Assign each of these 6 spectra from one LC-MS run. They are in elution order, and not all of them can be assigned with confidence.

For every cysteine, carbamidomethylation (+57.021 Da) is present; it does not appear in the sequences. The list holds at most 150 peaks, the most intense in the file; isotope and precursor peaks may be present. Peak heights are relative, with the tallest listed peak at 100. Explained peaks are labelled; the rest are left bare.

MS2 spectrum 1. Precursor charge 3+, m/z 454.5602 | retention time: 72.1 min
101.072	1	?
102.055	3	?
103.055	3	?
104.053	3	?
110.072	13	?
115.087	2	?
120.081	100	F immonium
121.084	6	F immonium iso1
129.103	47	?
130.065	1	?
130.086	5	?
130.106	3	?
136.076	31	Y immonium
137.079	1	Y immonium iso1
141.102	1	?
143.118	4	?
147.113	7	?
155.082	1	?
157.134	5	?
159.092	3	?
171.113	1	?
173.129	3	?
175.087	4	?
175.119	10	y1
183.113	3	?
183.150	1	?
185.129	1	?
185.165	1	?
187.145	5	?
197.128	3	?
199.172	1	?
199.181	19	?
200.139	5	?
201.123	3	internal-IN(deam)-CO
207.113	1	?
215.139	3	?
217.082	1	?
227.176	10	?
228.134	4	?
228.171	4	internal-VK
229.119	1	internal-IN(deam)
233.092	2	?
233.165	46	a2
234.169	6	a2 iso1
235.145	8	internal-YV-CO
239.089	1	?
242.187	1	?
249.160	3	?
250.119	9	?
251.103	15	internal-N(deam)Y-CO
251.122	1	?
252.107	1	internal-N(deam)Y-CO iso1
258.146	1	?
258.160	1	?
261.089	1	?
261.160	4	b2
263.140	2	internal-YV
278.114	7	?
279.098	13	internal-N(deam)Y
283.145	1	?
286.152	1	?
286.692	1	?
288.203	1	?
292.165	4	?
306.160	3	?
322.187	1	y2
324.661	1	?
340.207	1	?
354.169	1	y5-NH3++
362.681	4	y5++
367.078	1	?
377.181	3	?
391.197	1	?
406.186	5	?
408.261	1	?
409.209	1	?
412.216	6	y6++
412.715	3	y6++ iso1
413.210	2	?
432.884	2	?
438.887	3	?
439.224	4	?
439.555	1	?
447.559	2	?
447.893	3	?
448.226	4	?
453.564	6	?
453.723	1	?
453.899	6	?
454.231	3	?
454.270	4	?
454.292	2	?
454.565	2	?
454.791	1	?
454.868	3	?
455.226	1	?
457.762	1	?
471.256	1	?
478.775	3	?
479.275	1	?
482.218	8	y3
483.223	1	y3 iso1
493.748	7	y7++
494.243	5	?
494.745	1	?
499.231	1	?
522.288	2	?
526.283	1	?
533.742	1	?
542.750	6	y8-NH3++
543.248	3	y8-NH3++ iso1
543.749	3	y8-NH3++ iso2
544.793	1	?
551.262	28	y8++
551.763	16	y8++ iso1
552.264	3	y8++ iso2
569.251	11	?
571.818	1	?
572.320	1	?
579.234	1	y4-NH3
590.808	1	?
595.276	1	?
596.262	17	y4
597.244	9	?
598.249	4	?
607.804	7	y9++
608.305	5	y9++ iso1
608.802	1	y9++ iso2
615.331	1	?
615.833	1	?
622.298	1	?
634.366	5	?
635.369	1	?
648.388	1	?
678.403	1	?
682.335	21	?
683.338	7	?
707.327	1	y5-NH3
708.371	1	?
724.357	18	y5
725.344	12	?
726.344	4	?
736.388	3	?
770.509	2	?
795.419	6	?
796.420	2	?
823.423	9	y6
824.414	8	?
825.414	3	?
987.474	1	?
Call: FIN(deam)YVKNCFR
How sure: 0.99
Also possible: n/a
Precursor error: -0.7 ppm
Intensity explained: 50%
Residues the ladder does not order: none

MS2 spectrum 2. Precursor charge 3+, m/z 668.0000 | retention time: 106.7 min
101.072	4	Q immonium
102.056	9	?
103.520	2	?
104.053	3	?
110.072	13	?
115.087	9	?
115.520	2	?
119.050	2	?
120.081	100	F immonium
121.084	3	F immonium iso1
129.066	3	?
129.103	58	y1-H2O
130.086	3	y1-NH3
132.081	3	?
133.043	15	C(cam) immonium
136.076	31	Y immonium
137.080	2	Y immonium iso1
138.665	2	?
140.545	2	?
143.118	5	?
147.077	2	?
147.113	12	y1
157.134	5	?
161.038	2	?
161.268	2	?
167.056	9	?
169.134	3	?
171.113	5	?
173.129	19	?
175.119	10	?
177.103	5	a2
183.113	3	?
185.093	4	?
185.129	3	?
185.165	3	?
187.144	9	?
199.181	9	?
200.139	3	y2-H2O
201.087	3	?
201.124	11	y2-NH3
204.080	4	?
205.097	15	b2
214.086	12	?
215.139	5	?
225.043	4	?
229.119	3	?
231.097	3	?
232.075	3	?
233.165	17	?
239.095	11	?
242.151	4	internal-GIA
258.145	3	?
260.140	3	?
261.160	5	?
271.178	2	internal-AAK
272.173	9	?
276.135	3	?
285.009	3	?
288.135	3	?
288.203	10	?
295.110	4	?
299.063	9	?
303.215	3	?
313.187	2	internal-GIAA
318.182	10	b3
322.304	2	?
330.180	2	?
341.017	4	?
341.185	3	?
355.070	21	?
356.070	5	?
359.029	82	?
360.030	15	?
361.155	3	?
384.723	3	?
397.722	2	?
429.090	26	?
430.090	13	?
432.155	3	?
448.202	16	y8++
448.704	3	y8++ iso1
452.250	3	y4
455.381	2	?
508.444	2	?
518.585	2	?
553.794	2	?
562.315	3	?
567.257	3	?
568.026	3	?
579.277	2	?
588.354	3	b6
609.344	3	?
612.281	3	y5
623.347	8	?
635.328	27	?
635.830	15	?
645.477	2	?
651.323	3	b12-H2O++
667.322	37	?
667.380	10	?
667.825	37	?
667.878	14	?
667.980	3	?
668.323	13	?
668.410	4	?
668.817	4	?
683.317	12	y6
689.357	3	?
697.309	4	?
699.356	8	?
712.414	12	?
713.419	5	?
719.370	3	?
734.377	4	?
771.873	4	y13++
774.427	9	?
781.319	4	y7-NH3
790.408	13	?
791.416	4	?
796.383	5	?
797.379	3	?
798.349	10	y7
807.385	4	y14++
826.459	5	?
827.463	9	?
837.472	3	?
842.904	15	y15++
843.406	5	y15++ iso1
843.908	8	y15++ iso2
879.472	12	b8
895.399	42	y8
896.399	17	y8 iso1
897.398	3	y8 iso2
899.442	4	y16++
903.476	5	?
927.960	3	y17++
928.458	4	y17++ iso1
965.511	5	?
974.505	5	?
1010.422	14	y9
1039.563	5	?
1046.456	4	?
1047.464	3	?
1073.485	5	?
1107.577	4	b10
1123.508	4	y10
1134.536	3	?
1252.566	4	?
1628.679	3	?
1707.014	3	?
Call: FGIAAKYQIDPDACFSAK
How sure: 0.90
Also possible: n/a
Precursor error: +5.8 ppm
Intensity explained: 38%
Residues the ladder does not order: Y7-Q8, F15-A17

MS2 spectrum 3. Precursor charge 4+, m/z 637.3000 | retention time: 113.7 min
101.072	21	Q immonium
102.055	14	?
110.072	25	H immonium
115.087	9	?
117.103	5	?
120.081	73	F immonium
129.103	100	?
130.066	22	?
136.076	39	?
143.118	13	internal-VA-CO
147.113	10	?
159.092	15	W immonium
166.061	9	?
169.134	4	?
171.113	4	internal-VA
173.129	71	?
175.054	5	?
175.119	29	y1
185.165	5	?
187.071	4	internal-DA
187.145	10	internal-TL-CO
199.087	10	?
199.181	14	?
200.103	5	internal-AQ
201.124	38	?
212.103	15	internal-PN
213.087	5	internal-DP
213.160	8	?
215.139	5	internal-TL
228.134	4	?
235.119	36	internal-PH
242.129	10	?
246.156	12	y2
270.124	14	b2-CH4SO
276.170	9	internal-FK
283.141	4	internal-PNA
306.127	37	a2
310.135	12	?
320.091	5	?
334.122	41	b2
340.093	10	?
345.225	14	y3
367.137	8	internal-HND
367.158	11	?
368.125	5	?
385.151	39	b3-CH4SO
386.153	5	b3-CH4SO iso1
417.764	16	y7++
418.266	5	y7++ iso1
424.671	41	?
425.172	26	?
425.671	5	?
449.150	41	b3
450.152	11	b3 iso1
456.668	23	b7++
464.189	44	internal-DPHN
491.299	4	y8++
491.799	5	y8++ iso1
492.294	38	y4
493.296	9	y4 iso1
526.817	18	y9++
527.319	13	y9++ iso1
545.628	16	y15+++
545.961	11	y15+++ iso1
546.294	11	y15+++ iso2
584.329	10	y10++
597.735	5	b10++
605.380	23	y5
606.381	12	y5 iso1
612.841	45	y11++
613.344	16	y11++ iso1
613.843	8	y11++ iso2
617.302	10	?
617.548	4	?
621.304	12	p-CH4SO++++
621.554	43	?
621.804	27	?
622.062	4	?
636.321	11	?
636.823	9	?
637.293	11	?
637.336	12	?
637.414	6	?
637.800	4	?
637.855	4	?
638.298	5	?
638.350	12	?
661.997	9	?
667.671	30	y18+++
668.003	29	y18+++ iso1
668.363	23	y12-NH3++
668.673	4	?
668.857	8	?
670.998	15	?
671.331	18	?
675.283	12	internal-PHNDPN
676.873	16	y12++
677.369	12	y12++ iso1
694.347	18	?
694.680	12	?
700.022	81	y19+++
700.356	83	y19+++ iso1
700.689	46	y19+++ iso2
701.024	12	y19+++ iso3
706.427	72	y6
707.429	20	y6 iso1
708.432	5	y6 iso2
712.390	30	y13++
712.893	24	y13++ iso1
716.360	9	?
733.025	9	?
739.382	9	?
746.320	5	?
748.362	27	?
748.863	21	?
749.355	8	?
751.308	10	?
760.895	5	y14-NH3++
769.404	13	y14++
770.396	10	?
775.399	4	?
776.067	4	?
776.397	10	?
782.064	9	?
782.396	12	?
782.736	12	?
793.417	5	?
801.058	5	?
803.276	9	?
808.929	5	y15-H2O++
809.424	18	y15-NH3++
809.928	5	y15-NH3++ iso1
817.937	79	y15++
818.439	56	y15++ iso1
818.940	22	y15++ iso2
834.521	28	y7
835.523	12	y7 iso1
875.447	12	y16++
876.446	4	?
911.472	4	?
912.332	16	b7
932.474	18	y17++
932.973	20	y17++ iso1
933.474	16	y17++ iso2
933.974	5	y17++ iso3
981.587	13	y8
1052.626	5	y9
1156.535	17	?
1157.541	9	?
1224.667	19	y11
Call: M(ox)WDPHNDPNAQGDAFKTLFVAR
How sure: 0.99
Also possible: n/a
Precursor error: -3.9 ppm
Intensity explained: 64%
Residues the ladder does not order: M1-W2

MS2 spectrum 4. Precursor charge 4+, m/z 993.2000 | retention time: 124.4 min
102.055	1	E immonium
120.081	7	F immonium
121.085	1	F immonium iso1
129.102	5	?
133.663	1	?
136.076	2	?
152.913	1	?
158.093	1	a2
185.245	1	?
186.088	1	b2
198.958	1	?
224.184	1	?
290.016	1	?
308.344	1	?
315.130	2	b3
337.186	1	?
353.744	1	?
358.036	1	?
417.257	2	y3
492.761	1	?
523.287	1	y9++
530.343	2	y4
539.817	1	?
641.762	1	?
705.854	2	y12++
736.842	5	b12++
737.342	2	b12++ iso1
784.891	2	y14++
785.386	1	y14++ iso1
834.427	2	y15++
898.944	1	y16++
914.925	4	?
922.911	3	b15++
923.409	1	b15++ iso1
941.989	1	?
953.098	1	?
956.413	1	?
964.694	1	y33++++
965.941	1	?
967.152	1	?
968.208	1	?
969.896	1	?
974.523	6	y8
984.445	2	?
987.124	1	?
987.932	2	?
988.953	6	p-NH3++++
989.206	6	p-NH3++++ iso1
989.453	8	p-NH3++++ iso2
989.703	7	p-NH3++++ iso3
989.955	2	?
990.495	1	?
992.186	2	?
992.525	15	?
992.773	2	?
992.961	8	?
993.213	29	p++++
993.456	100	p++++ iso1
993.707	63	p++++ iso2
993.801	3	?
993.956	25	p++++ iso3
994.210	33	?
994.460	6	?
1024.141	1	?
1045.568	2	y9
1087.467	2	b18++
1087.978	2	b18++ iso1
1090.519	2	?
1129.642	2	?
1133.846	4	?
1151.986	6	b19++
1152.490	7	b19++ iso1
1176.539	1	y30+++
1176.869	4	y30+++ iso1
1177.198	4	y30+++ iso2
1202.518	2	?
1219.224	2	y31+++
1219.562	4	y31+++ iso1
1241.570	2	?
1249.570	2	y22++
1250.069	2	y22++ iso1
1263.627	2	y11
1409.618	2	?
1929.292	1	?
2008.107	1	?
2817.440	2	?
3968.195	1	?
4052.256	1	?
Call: NAEKELTDRNWDQEDEAEEVGTFSMASEEVLKNR
How sure: 0.90
Also possible: n/a
Precursor error: -6.6 ppm
Intensity explained: 72%
Residues the ladder does not order: E5-D12, Q13-D15, E16-E18, G21-T22, S24-M25, S27-V30, K32-R34

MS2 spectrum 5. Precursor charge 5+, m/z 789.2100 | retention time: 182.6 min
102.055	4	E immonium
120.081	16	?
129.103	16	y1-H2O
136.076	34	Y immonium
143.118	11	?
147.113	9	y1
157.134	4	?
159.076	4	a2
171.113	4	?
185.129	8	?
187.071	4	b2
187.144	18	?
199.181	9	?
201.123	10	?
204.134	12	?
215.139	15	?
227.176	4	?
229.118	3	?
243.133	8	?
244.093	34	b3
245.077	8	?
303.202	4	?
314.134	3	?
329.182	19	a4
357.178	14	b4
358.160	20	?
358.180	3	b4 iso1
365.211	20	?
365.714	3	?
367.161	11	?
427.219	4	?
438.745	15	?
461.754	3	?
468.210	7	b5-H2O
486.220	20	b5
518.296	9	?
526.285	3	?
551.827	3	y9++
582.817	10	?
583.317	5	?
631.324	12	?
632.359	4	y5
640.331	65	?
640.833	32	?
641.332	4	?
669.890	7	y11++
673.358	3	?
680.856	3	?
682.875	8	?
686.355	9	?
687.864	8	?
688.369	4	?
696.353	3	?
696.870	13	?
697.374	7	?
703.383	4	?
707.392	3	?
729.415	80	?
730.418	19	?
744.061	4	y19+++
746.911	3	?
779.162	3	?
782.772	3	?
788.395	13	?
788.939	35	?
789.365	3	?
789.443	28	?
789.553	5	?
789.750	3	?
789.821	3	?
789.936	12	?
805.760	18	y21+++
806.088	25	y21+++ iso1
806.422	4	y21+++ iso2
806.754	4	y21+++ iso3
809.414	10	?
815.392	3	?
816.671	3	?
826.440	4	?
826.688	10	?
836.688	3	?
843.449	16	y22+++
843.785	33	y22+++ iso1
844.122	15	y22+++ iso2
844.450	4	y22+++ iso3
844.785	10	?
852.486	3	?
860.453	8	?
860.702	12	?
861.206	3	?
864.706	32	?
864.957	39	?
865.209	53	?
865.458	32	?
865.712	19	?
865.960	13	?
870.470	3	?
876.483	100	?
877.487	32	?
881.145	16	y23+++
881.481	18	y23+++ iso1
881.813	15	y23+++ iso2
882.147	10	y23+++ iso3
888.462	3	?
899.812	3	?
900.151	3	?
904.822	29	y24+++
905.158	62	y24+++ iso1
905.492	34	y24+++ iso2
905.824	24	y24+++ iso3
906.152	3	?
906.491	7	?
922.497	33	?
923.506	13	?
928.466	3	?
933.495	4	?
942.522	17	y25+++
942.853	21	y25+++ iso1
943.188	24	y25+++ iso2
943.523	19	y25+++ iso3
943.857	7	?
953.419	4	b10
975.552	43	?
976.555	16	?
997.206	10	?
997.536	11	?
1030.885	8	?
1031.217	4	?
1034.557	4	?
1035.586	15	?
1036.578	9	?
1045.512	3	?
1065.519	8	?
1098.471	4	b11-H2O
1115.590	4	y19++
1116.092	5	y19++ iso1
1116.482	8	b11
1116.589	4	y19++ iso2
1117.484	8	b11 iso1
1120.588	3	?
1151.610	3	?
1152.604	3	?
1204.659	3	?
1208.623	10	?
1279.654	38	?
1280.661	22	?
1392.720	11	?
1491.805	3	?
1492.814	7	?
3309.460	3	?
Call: DAGIEPGPDTYLALLNAYAEKGDIDHVKQTLEKVEK as its M+1 isotope
How sure: 0.40
Also possible: DAGIEPGPDTYLALLNAYAEKGDIDHVKQ(deam)TLEKVEK (prob. 0.30); DAGIEPGPDTYLALLN(deam)AYAEKGDIDHVKQTLEKVEK (prob. 0.20)

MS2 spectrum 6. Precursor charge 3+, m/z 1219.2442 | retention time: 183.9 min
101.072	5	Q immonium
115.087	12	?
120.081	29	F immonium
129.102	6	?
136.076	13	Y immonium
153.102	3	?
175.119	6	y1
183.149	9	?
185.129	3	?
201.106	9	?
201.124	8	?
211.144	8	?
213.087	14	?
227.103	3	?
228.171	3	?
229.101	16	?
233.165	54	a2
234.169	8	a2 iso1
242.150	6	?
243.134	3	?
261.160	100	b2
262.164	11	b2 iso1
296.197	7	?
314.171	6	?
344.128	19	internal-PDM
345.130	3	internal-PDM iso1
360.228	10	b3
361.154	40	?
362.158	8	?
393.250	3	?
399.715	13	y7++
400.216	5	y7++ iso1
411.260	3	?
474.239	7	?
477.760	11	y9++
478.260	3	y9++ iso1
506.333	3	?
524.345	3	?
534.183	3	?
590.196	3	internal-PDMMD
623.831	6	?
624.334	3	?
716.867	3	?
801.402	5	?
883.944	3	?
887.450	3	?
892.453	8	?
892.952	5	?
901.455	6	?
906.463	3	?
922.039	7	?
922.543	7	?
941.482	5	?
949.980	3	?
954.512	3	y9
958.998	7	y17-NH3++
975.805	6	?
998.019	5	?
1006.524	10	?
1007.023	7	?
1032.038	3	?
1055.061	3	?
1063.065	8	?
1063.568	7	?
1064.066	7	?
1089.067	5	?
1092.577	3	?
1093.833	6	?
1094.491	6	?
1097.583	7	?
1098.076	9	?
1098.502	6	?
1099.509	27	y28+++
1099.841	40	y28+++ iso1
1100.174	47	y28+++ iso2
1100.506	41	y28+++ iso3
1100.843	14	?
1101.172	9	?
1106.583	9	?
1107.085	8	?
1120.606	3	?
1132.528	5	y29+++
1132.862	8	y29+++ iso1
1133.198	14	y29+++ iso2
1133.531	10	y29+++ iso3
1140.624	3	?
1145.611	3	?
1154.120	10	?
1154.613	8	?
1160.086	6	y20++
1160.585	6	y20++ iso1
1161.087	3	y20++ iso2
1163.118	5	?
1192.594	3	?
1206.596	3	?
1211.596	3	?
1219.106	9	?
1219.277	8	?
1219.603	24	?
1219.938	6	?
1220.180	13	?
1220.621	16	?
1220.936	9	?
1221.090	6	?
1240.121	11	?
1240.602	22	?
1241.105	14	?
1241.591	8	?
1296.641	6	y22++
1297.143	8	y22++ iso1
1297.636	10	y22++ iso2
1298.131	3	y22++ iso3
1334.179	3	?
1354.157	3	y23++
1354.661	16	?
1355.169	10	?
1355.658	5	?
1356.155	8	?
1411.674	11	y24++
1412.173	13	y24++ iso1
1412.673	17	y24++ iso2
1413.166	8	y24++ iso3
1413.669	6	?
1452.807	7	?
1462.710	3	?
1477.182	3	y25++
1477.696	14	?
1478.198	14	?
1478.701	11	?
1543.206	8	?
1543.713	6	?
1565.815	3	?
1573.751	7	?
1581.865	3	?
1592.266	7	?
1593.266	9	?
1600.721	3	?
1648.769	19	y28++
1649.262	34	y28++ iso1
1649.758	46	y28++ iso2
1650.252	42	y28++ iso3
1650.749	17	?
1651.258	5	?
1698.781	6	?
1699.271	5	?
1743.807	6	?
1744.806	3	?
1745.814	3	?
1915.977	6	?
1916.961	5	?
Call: FLVPDMMDDICQEQFLELSYLNGVPEPSRGR
How sure: 0.90
Also possible: n/a
Precursor error: -1.3 ppm
Intensity explained: 49%
Residues the ladder does not order: F1-L2, P4-M6, I10-C11, Q12-N22, G23-V24, P25-G30

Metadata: The biological source of the sample is Homo sapiens. Recorded for this sample: strain: K562; material: nuclear fraction; extract: total protein; method: nanoLC-MS/MS Q Exactive Plus, data-dependent. The digestion used trypsin. Fragmentation type: HCD.